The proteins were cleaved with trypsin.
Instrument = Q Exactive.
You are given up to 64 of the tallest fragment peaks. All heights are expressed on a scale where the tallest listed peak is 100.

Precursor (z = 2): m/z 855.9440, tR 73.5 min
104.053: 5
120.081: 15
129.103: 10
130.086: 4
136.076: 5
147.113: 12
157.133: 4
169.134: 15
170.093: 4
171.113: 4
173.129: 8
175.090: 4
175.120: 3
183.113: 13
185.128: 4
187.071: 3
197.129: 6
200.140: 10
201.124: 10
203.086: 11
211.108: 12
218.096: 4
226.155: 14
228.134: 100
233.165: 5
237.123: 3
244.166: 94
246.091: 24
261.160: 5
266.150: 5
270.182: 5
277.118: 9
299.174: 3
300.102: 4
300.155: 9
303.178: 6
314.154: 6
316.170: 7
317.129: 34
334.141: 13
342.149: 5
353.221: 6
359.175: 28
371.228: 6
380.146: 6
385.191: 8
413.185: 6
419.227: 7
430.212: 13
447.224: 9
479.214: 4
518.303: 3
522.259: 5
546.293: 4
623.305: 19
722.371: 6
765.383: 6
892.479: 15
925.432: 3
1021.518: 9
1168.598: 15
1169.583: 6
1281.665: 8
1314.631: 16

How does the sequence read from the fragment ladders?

The precursor, m/z 855.9440 with charge state 2+, has neutral mass 1709.873 Da.

y ions in order from the C-terminus, measured from water plus a proton (19.018):
y1 147.113: +128.095 = K
y2 244.166: +97.053 = P
y4 522.259: +278.093 = a gap that could be D + Y, or F + M, or M + M(+15.99)
y5 623.305: +101.046 = T
y6 722.371: +99.066 = V
y8 892.479: +170.108 = a gap that could be A + V, or G + L/I
y9 1021.518: +129.039 = E
y10 1168.598: +147.080 = F
y11 1281.665: +113.067 = L/I
What is left from the last y ion to MH+: 429.22 = an unresolved gap

The b series goes from the N-terminus, and its starting value is a proton (1.007):
b2 228.134: +227.127 = a gap that could be A + R, or L/I + N, or Q + V
b3 359.175: +131.041 = M
b4 430.212: +71.037 = A

Sequence with mass gaps: {227.127}MALFE{170.108}VT{278.093}PK. Read L as L or I.

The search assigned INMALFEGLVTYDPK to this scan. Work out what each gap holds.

Gap 227.127 -> IN (227.127)
Gap 170.108 -> GL (170.106)
Gap 278.093 -> YD (278.090)
Peptide mass: 1709.870 Da (calculated).

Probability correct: 99%
Fragment assignments:
147.113 → y1
244.166 → y2
522.259 → y4
623.305 → y5
722.371 → y6
892.479 → y8
1021.518 → y9
1168.598 → y10
1281.665 → y11
228.134 → b2
359.175 → b3
430.212 → b4
129.103 → y1-H2O
130.086 → y1-NH3
226.155 → y2-H2O
211.108 → b2-NH3
342.149 → b3-NH3
413.185 → b4-NH3
200.140 → a2
157.133 → AL-CO internal
171.113 → GL internal
173.129 → VT-CO internal
175.090 → MA-CO internal
183.113 → VT-H2O internal
185.128 → AL internal
187.071 → EG internal
201.124 → VT internal
203.086 → MA internal
218.096 → NM-CO internal
233.165 → LF-CO internal
246.091 → NM internal
261.160 → LF internal
270.182 → GLV internal
277.118 → FE internal
300.155 → EGL internal
316.170 → MAL internal
317.129 → NMA internal
334.141 → FEG internal
371.228 → GLVT internal
380.146 → TYD internal
447.224 → LFEG internal
479.214 → VTYD internal
104.053 → imm(M)
120.081 → imm(F)
136.076 → imm(Y)